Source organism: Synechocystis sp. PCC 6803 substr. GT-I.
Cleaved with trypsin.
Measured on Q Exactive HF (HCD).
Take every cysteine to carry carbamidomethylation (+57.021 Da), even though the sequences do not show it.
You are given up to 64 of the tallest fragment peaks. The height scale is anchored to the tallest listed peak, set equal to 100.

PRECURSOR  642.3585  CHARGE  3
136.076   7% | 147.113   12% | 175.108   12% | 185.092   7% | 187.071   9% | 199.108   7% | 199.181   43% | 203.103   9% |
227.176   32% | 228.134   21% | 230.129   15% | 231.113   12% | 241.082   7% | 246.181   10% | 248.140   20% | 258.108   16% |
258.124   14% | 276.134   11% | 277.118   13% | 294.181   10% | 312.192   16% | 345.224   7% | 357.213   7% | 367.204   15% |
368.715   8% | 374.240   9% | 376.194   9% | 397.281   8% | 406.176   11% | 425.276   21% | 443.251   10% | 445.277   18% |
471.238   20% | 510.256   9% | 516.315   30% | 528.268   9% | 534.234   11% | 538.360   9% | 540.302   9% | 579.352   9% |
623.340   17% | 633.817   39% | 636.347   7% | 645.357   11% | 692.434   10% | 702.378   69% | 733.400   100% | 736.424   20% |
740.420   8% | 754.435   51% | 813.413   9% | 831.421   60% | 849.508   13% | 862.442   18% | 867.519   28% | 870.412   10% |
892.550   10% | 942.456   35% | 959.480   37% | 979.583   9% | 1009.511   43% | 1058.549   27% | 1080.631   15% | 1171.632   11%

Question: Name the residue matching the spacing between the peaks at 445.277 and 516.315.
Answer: A gap of 71.038 fits alanine (A), residue mass 71.037.

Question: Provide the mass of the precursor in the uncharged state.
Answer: Applying (m/z − 1.00728) × 3 yields 1924.054 Da.

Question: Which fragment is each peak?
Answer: y1 = 147.113; y2 = 246.181; y3 = 374.240; y4 = 445.277; y5 = 516.315; y6 = 645.357; y7 = 702.378; y8 = 831.421; y9 = 959.480; y10 = 1058.549; y11 = 1171.632; b2 = 227.176; b4 = 443.251; b5 = 540.302; b7 = 754.435; b8 = 867.519; y3-NH3 = 357.213; y8-H2O = 813.413; y9-NH3 = 942.456; y9-H2O 2+ = 471.238; y14-NH3 2+ = 733.400; b6-H2O = 623.340; b7-H2O = 736.424; b8-H2O = 849.508; a2 = 199.181; internal EG = 187.071; internal PT = 199.108; internal VQ = 228.134; internal QE = 258.108; internal PTL-H2O = 294.181; internal PTL = 312.192; internal PTLI = 425.276

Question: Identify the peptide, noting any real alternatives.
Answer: ILTDPTLIVQEGEAAQVK
Confidence in the match: 0.99
Apparently also in the isolation window: QFFEPFINSR [z=2] - b2 = 276.134; y3 = 376.194; y5 = 636.347; y7 = 862.442; y8 = 1009.511